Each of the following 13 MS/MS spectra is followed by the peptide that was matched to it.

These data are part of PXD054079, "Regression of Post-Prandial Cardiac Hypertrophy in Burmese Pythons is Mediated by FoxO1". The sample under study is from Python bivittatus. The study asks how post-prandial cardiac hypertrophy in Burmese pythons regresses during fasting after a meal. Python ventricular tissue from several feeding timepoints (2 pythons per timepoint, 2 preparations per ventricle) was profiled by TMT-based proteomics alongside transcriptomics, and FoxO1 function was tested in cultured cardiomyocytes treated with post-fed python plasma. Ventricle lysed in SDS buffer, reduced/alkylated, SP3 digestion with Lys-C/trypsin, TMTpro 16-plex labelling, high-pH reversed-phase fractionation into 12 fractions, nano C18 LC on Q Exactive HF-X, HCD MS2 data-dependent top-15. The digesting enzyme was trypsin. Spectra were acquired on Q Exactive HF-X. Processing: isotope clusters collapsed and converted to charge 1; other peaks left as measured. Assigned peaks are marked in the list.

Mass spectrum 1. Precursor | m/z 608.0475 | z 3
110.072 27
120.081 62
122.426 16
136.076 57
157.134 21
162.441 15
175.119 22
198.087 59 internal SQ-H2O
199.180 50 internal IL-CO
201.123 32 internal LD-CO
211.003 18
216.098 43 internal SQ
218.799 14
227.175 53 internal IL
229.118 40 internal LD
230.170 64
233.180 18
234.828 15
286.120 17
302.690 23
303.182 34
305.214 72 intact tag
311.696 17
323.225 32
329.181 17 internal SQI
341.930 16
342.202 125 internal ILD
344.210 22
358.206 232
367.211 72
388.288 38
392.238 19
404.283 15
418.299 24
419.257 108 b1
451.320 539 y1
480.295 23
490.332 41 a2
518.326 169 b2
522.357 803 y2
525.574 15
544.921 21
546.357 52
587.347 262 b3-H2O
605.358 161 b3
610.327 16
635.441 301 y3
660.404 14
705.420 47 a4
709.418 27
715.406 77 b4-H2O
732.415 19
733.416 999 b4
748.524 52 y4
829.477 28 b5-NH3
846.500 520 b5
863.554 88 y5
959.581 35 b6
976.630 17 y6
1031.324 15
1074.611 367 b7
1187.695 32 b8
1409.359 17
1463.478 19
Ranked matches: {"[+304.2071]-NVSQILDLLAK[+304.2071]": "99%"}
Chemical formula: C70[13C]14H146N16[15N]4O23; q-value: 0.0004; Protein: F-box/LRR-repeat protein 8 (FBXL8, A0A9F2WCC1)

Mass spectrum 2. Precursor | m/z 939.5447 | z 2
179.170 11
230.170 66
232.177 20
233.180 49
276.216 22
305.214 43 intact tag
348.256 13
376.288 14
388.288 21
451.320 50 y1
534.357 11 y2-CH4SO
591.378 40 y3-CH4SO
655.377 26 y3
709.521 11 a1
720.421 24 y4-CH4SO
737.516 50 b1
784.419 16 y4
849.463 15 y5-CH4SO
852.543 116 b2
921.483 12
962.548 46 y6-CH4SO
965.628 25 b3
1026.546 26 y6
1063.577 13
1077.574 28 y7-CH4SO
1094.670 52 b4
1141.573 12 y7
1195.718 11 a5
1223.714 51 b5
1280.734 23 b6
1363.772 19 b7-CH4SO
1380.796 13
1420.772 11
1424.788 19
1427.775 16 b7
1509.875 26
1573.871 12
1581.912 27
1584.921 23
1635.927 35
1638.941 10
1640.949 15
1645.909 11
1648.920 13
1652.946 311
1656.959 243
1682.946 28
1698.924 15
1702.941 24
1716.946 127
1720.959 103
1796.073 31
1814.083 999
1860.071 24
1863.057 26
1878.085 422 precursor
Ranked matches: {"[+304.2071]-K[+304.2071]DLEEGM[+15.9949]K[+304.2071]": "90%"}
Chemical formula: C63[13C]21H143N13[15N]6O25S; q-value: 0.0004; Protein: Nebulette isoform X1 (NEBL, A0A9F2NVJ8)

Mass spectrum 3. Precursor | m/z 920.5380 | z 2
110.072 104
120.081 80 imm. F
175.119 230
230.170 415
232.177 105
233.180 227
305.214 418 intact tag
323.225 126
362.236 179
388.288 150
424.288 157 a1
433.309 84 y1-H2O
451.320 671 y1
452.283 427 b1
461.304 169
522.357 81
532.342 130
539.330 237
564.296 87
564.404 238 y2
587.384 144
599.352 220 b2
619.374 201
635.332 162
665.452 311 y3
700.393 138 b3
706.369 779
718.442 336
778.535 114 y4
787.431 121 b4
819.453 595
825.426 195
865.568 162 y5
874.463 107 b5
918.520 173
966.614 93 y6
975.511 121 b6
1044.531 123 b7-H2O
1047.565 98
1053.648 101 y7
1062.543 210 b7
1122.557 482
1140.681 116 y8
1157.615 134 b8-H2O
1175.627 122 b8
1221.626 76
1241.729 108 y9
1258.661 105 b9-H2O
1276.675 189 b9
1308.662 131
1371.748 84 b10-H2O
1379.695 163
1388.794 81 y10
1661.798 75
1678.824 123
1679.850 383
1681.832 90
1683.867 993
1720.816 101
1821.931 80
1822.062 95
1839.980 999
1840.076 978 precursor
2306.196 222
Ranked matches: {"[+304.2071]-FFTSSTSLTLK[+304.2071]": "99%"}
Chemical formula: C73[13C]14H140N14[15N]4O24; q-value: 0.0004; Protein: Nuclear pore complex protein Nup88 (NUP88, A0A9F2KV63)

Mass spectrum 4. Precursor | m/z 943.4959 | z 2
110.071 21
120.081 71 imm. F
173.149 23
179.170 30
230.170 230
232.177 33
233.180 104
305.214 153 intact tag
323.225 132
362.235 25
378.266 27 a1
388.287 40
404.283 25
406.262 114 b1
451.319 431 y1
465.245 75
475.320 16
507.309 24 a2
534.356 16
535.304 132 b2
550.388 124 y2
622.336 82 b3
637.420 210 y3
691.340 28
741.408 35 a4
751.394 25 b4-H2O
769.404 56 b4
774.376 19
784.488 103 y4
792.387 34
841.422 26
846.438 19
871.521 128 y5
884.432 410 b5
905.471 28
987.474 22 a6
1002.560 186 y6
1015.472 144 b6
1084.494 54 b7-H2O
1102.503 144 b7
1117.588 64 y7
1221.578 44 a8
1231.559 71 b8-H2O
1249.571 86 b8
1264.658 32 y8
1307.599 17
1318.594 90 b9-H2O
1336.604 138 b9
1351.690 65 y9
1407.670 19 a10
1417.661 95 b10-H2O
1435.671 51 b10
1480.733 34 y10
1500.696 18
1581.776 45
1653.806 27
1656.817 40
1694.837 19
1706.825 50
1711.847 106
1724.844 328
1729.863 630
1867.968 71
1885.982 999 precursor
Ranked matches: {"[+304.2071]-TESFDMSFSVK[+304.2071]": "99%"}
Chemical formula: C72[13C]14H134N14[15N]4O26S; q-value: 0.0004; Protein: Complement component C9 (C9, A0A9F2R919)

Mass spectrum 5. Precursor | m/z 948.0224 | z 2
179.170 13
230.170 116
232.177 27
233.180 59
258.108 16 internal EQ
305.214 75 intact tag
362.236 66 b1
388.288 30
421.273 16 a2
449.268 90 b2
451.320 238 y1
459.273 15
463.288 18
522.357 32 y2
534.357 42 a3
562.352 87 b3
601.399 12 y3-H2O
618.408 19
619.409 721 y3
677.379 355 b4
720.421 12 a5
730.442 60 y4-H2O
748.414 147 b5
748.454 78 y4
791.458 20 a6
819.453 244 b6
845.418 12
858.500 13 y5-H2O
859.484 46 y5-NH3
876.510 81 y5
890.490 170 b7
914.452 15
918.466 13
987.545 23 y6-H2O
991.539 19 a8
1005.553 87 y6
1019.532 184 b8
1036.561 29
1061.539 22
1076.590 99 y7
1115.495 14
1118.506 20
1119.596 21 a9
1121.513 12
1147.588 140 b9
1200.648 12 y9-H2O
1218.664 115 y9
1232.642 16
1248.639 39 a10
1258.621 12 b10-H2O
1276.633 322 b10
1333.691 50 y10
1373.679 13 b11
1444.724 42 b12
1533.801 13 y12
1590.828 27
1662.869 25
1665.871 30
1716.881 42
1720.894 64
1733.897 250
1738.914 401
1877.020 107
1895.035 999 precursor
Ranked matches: {"[+304.2071]-GSIDAAAEQEPAK[+304.2071]": "99%"}
Chemical formula: C69[13C]14H137N17[15N]4O28; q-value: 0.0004; Protein: Mitochondrial proton/calcium exchanger protein-like (LOC103055850, A0A9F5MYE3)

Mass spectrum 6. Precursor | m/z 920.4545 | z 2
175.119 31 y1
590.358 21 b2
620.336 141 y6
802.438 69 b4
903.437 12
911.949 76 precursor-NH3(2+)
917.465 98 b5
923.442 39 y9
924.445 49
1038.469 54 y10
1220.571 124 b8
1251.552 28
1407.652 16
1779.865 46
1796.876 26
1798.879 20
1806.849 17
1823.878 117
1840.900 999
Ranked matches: {"[+304.2071]-ERPDDSTDGTSLSR": "90%"}
Chemical formula: C67[13C]7H123N21[15N]2O31; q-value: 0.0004; Protein: Transforming growth factor beta-1-induced transcript 1 protein (TGFB1I1, A0A9F5MWV2)

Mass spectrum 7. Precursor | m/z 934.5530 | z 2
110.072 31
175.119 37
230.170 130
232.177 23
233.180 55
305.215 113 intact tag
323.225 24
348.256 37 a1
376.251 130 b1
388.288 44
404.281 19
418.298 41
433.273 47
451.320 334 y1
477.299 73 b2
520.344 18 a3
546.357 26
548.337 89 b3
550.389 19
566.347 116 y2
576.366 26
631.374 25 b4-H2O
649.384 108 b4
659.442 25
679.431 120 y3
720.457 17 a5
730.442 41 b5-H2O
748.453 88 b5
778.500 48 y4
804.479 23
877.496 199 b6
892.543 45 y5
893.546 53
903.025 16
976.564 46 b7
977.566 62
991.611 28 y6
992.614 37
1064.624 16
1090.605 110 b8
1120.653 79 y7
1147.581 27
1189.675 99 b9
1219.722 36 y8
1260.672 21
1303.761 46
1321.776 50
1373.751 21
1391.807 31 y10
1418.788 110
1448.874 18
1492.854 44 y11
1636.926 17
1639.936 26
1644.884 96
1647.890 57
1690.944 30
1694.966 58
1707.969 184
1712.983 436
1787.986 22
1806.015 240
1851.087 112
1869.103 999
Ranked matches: {"[+304.2071]-ATATVEVNVLDK[+304.2071]": "90%"}
Chemical formula: C70[13C]14H144N16[15N]4O26

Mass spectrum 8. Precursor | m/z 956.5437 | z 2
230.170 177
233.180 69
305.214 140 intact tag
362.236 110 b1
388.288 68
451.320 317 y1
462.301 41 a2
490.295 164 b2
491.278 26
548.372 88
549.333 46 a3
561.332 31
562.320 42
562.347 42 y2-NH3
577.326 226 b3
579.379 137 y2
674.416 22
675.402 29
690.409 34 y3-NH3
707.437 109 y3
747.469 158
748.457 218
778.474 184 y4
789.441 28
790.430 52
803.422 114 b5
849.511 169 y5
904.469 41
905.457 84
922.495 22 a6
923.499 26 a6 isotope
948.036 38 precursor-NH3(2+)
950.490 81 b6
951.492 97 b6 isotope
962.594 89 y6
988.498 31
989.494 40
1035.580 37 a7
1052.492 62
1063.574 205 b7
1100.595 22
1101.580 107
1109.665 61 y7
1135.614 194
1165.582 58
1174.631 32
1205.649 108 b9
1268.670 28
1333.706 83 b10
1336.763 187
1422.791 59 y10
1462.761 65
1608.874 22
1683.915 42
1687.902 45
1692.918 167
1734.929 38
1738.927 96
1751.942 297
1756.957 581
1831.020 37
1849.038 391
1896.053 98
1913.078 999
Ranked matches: {"[+304.2071]-GQSPEFLAAQQK[+304.2071]": "99%"}
Chemical formula: C73[13C]14H140N18[15N]4O25; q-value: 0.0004; Protein: Protein scribble homolog (LOC112542270, A0A9F5J1R1)

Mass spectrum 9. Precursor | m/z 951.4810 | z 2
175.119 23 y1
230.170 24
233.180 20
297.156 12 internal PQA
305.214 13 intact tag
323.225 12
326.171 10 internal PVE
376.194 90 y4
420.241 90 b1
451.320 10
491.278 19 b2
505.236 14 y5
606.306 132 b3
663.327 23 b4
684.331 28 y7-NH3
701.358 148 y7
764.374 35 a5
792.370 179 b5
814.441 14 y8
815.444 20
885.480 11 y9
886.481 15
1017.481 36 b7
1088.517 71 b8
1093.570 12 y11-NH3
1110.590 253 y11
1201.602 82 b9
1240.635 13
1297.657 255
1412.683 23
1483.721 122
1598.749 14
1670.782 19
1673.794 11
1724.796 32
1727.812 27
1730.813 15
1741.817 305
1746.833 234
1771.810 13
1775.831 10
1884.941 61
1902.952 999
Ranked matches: {"[+304.2071]-DADGEPQALPVEGGSR": "99%"}
Chemical formula: C73[13C]7H129N21[15N]2O30; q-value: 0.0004; Protein: Tenascin-X-like (LOC103056052, A0A9F5N2D8)

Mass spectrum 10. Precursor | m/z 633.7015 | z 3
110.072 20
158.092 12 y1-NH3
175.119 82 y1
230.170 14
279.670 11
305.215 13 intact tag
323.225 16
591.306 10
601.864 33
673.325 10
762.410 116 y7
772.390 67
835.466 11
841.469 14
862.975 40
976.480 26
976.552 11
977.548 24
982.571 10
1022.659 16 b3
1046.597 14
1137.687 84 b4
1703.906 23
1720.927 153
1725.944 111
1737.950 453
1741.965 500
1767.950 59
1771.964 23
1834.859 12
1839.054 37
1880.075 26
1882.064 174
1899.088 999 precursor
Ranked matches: {"[+304.2071]-RK[+304.2071]EDTLSASQR": "90%"}
Chemical formula: C67[13C]14H141N21[15N]4O26; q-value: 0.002; Protein: Small EDRK-rich factor 1 (LOC103061724, A0A9F2NA89)

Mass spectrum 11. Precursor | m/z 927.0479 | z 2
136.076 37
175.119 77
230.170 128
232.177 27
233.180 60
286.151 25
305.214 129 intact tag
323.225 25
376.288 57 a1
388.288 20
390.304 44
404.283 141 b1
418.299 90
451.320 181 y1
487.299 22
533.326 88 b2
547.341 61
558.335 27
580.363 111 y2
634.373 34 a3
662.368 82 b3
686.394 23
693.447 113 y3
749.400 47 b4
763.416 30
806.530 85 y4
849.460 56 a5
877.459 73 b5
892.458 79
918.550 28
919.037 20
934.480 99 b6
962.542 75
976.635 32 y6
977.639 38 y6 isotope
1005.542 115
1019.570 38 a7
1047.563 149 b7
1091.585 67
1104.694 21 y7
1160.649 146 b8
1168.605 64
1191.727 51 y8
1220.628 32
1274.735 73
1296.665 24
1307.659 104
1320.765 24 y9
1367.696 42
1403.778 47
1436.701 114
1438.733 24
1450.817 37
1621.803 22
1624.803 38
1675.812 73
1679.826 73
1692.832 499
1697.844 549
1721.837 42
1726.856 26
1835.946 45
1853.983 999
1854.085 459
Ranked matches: {"[+304.2071]-VEESQGLLLEK[+304.2071]": "99%"}
Chemical formula: C70[13C]14H143N15[15N]4O26; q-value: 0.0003; Protein: Obscurin-like protein 1 (OBSL1, A0A9F2R4A6)

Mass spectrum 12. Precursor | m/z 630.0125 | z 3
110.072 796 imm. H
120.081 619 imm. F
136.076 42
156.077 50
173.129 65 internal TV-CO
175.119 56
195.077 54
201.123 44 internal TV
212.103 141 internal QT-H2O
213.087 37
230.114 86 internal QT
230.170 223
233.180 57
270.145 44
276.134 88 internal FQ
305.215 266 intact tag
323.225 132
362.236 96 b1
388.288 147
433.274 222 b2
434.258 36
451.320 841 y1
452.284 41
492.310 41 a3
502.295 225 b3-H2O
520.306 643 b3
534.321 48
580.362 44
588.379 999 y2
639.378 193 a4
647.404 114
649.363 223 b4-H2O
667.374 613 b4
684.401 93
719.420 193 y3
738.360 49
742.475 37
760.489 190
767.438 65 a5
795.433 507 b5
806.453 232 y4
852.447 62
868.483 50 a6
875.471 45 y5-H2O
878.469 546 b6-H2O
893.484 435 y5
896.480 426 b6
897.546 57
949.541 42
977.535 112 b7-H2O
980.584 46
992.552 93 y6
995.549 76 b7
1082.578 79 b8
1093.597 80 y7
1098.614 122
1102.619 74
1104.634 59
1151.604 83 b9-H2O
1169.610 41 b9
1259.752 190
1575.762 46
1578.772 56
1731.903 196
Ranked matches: {"[+304.2071]-GASFQTVSSMHK[+304.2071]": "99%"}
Chemical formula: C70[13C]14H136N18[15N]4O24S; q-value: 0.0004; Protein: Myosin heavy chain, cardiac muscle isoform isoform X3 (LOC103050634, A0A9F2QWV4)

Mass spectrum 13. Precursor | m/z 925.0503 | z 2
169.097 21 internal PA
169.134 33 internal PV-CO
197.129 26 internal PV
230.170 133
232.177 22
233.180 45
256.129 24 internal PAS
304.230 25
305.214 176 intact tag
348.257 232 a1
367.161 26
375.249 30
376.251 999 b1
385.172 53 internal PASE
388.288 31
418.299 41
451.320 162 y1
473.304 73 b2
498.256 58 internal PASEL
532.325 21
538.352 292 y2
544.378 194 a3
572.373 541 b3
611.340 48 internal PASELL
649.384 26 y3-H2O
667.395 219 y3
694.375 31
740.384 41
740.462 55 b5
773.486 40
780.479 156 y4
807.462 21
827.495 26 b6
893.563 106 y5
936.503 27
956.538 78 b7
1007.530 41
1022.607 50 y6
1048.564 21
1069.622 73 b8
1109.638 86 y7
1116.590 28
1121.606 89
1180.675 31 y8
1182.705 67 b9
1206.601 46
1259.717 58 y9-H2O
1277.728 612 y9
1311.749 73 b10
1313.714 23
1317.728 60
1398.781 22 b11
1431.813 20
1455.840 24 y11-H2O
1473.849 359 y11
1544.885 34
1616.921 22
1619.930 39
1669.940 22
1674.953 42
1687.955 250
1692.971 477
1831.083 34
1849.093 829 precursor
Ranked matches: {"[+304.2071]-APVPASELLESK[+304.2071]": "99%"}
Chemical formula: C71[13C]14H143N15[15N]4O25; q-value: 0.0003; Protein: Plectin isoform X1 (LOC103048428, A0A9F3QTW4)